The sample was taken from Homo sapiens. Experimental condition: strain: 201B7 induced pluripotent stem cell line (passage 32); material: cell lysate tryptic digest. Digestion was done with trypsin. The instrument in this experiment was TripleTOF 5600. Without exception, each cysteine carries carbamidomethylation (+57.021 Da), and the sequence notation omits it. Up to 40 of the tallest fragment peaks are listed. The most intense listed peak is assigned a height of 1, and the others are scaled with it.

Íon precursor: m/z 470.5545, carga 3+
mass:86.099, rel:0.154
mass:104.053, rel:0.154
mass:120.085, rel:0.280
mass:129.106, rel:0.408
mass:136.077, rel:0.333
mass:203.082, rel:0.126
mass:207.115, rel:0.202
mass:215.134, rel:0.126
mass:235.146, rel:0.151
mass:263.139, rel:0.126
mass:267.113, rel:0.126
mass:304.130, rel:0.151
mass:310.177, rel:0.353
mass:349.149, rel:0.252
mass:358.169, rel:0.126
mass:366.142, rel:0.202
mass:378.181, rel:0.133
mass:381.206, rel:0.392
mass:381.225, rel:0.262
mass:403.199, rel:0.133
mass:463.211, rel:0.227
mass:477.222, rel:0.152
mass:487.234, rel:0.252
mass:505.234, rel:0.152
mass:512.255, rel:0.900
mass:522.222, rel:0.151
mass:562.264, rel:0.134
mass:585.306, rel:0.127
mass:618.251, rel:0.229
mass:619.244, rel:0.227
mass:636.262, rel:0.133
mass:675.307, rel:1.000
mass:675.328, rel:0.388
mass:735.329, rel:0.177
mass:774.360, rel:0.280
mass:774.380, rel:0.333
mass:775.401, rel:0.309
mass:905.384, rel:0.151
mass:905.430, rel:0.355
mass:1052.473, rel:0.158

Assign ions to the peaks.
310.18 y2; 381.21 y3; 512.26 y4; 675.31 y5; 774.38 y6; 905.43 y7; 1052.47 y8; 358.17 b4; 505.23 b5; 487.23 b5-18; 619.24 b6-17; 203.08 internal MA; 263.14 internal VY; 349.15 internal NSF; 378.18 internal FMV; 104.05 imm(M); 136.08 imm(Y)

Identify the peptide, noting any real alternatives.
- GVNSFMVYMAYK | 99%

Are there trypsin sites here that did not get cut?
None.

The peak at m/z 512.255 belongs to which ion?
m/z 512.255, ion y4, the last 4 residues (MAYK), charge 1+.